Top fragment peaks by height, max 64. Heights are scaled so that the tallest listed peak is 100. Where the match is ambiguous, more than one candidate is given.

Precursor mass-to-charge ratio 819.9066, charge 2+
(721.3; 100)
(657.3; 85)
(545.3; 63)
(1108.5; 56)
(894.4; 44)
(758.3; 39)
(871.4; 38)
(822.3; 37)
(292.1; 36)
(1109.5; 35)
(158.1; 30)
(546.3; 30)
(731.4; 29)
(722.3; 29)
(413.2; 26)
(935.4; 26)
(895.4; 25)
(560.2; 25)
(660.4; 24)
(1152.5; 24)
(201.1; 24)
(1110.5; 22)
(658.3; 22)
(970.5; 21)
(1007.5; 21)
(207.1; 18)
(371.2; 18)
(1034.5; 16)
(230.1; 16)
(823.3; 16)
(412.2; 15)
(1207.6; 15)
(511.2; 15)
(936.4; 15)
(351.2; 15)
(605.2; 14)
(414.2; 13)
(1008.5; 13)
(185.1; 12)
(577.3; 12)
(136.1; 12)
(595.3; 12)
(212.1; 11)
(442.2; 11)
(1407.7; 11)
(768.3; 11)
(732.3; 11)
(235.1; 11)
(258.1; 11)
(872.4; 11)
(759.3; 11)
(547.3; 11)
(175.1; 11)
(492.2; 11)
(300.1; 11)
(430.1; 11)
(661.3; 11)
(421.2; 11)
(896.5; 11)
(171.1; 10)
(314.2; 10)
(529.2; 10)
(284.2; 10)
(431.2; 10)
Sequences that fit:
* AYGAELVLTPGSEGM[Oxidation]K, confident
PTMs: oxidation on M15; Chemical formula: C71H115N17O25S; Mass error: +1.0 ppm; Share of listed intensity explained: 26%; Bonds covered: 8 of 15; Species: Trichodesmium erythraeum; Order taken from the database: A1-Y2, A4-E5, P10-E13, G14-K16
Matched peaks:
(721.3; 100) (y7)
(657.3; 85) (unknown)
(545.3; 63) (unknown)
(1108.5; 56) (unknown)
(894.4; 44) (unknown)
(758.3; 39) (unknown)
(871.4; 38) (unknown)
(822.3; 37) (y8)
(292.1; 36) (b3)
(1109.5; 35) (unknown)
(158.1; 30) (unknown)
(546.3; 30) (unknown)
(731.4; 29) (unknown)
(722.3; 29) (y7 M+1)
(413.2; 26) (unknown)
(935.4; 26) (y9)
(895.4; 25) (unknown)
(560.2; 25) (unknown)
(660.4; 24) (unknown)
(1152.5; 24) (unknown)
(201.1; 24) (unknown)
(1110.5; 22) (unknown)
(658.3; 22) (unknown)
(970.5; 21) (unknown)
(1007.5; 21) (unknown)
(207.1; 18) (a2)
(371.2; 18) (unknown)
(1034.5; 16) (y10)
(230.1; 16) (unknown)
(823.3; 16) (y8 M+1)
(412.2; 15) (unknown)
(1207.6; 15) (unknown)
(511.2; 15) (unknown)
(936.4; 15) (y9 M+1)
(351.2; 15) (y3)
(605.2; 14) (b6)
(414.2; 13) (unknown)
(1008.5; 13) (unknown)
(185.1; 12) (unknown)
(577.3; 12) (a6)
(136.1; 12) (imm(Y))
(595.3; 12) (unknown)
(212.1; 11) (unknown)
(442.2; 11) (unknown)
(1407.7; 11) (unknown)
(768.3; 11) (unknown)
(732.3; 11) (unknown)
(235.1; 11) (b2)
(258.1; 11) (unknown)
(872.4; 11) (unknown)
(759.3; 11) (unknown)
(547.3; 11) (unknown)
(175.1; 11) (unknown)
(492.2; 11) (b5)
(300.1; 11) (unknown)
(430.1; 11) (unknown)
(661.3; 11) (unknown)
(421.2; 11) (unknown)
(896.5; 11) (unknown)
(171.1; 10) (unknown)
(314.2; 10) (unknown)
(529.2; 10) (unknown)
(284.2; 10) (unknown)
(431.2; 10) (unknown)

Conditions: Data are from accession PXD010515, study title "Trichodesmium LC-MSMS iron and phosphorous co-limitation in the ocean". Derived from Trichodesmium erythraeum IMS101. Sample conditions: strain: IMS101. Protein digestion was performed with trypsin. These spectra were measured on Orbitrap Fusion. MS2 resolution: low (0.5 m/z tolerance).